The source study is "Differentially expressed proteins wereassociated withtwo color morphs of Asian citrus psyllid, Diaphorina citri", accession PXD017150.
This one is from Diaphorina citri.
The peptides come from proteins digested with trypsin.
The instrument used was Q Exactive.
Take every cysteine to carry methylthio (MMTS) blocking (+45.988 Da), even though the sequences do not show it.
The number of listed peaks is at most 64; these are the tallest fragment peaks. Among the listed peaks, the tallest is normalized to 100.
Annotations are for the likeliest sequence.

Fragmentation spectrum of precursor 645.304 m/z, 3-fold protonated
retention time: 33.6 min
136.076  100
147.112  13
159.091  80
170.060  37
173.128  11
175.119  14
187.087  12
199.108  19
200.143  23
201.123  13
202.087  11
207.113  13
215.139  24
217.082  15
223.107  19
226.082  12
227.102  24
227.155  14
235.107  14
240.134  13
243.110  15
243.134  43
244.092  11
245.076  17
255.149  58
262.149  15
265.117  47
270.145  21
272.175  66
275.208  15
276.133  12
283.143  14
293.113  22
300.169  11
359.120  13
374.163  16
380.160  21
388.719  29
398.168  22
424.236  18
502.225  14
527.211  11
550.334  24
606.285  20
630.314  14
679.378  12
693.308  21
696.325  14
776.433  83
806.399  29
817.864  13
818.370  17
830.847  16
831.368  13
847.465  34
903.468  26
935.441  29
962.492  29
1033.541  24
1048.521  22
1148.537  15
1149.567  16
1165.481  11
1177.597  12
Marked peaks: 147.11: y1, 159.09: imm W, 272.18: a2, 275.21: y2, 300.17: b2, 359.12: int(DEN), 388.72: y6++, 424.24: y7++, 502.23: int(PEFQ), 550.33: y4, 679.38: y5, 776.43: y6, 817.86: y14++, 818.37: y14++ iso1, 847.47: y7, 962.49: y8, 1033.54: y9, 1148.54: y10
Possible peptides:
1) WLDENQDADAPEFQKK - 0.99
Mods: none; Molecular formula: C85H124N22O30; Calculated monoisotopic mass: 1932.8854 Da; Matched intensity: 34%; Cleavages seen: 10 of 15; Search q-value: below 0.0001; Precursor neutral mass: 1932.890 Da